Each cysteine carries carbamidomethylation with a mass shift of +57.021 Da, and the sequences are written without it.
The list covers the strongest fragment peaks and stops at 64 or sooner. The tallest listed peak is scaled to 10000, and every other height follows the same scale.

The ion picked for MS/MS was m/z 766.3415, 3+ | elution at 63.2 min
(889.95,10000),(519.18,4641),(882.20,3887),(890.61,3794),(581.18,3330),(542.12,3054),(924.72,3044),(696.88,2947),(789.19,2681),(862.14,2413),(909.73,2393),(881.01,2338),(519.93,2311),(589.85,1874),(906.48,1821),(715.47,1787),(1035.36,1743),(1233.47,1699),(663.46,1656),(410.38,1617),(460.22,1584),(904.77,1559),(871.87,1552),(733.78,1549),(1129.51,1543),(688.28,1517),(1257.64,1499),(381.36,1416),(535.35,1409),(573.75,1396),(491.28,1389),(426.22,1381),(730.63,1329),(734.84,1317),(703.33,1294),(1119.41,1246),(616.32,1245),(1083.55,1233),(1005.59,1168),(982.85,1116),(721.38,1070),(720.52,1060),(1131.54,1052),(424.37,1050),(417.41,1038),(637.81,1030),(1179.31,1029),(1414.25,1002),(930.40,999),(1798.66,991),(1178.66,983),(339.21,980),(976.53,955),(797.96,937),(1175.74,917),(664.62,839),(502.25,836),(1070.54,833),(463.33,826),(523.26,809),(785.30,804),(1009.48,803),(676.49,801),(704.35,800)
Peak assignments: 460.22 y4, 519.18 b5, 581.18 y10-18^2+ or y10-17^2+, 589.85 y10^2+, 616.32 b6, 696.88 y12^2+, 703.33 b7, 797.96 y13^2+, 862.14 b15^2+, 881.01 y15-18^2+, 889.95 y15^2+, 982.85 y16^2+, 1009.48 y17-18^2+, 1119.41 b10, 1178.66 y10, 1233.47 b11
Top hit: GM(+15.99)GAWPSW(+15.99)TLNCQNSDTLAR
Posterior probability: 0.35
Neutral mass: 2296.003 Da

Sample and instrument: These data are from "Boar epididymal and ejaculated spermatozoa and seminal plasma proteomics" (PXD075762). Material from Sus scrofa domesticus was analysed. Conditions of this sample: strain: Pietrain; material: ejaculated spermatozoa; health: mature fertile; fraction: gel band 18; extract: SDS extraction, SDS-PAGE in-gel tryptic digest. The digestion used trypsin. Acquisition: CID on LTQ Orbitrap Velos. Fragment masses are of low resolution, good to about 0.5 m/z.